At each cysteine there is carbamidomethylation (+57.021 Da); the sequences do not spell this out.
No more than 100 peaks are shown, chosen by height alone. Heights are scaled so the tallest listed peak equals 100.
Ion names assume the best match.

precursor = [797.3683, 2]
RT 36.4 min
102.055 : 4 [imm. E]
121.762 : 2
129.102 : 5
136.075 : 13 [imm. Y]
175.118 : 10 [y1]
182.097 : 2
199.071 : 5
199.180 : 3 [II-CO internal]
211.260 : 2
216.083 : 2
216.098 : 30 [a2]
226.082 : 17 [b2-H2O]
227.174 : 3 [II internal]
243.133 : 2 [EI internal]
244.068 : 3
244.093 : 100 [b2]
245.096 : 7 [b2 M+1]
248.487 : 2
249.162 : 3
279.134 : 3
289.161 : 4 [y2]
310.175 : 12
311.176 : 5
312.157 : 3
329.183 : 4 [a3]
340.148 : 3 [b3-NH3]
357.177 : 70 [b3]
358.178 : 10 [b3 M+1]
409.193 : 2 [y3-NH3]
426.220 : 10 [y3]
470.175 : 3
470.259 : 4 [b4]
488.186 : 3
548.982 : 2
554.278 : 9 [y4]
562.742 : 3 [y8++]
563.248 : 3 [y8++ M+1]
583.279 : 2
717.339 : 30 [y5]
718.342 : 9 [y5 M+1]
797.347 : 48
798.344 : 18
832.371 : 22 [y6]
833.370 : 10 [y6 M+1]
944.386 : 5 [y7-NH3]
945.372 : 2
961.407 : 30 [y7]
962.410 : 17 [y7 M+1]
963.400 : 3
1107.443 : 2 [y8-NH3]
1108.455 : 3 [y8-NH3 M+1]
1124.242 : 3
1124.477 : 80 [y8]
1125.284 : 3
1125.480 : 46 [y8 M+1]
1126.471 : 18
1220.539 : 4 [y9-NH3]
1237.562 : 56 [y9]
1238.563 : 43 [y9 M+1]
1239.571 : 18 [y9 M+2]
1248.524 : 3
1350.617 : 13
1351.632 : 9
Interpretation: NEIIYEDYQHNR - possible or NELIYEDYQHNR - possible
These differ only by I and L, which have the same mass.

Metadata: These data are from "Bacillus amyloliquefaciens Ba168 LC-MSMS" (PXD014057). The analysed material came from Bacillus amyloliquefaciens. Sample conditions: strain: Ba168 (CGMCC 6462); material: culture supernatant proteins; medium: inorganic nitrogen medium (glucose, ammonium sulfate); time: 72 h; extract: ammonium sulfate precipitate, tryptic digest. The protease used was trypsin. Analysis was carried out on Q Exactive.